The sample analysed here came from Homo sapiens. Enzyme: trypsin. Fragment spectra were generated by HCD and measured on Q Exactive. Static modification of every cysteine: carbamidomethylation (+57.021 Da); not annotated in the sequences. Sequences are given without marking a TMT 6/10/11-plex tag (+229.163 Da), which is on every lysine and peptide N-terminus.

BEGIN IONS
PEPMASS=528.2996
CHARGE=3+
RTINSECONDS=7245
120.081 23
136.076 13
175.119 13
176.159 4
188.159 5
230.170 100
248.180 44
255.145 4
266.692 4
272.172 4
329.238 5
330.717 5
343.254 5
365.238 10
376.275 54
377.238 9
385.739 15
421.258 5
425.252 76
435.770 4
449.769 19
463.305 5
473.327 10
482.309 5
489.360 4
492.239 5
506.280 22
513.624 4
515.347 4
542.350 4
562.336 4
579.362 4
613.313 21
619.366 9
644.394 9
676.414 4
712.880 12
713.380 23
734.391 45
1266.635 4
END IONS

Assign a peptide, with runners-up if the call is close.
1) FELDTSERK: 0.99

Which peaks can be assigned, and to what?
376.275 y(1) +K | 266.692 y(2)^2 +R | 425.252 y(5)^2 +TSE | 377.238 b(1) +F | 506.280 b(2) +E | 619.366 b(3) +L | 734.391 b(4) +D | 515.347 y(2)-NH3 | 644.394 y(3)-NH3 | 120.081 imm. F | 230.170 cleaved tag

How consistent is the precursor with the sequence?
The m/z should be 528.2995 in theory, so the error is +0.1 ppm.

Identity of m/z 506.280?
m/z 506.280 is b(2): the first 2 residues (FE), charge 1+.

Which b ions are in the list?
b1, b2, b3 and b4.